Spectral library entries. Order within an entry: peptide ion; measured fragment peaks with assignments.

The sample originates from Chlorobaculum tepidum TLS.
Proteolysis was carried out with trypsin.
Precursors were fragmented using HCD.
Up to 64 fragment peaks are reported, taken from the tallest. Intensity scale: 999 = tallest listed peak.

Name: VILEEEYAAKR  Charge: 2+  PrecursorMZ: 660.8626
183.141 | 45
183.149 | 376
184.108 | 75
185.165 | 718 a2
186.124 | 301
191.085 | 44
207.379 | 40
211.144 | 144
212.103 | 374
213.160 | 437 b2
214.119 | 102
215.139 | 104 int LE-CO
227.175 | 55 int IL
243.134 | 102 int LE
244.092 | 47
247.110 | 59
259.017 | 41
270.160 | 75
288.203 | 61
298.154 | 46
299.135 | 49
316.133 | 51
374.250 | 52 y3
413.470 | 43
442.274 | 42
445.289 | 104 y4
448.716 | 91
471.000 | 48
474.304 | 70
489.237 | 75 y8-H2O²⁺
498.245 | 63 y8²⁺
505.736 | 48
507.951 | 46
518.225 | 42
554.265 | 57
554.782 | 163 y9²⁺
596.377 | 57
597.335 | 105
608.351 | 255 y5
611.329 | 48 y10²⁺
622.294 | 86
628.318 | 73
686.293 | 191
737.394 | 274 y6
769.515 | 42
790.377 | 47
832.430 | 391
866.436 | 567 y7
896.429 | 560
920.415 | 60
976.471 | 49
977.465 | 104 y8-H2O
995.478 | 629 y8
1001.552 | 69
1001.713 | 52
1001.837 | 67
1043.526 | 286
1045.487 | 102
1058.214 | 48
1091.539 | 61 y9-NH3
1107.522 | 249
1108.562 | 999 y9
1110.500 | 50
1158.575 | 54
Estimated probability: 99%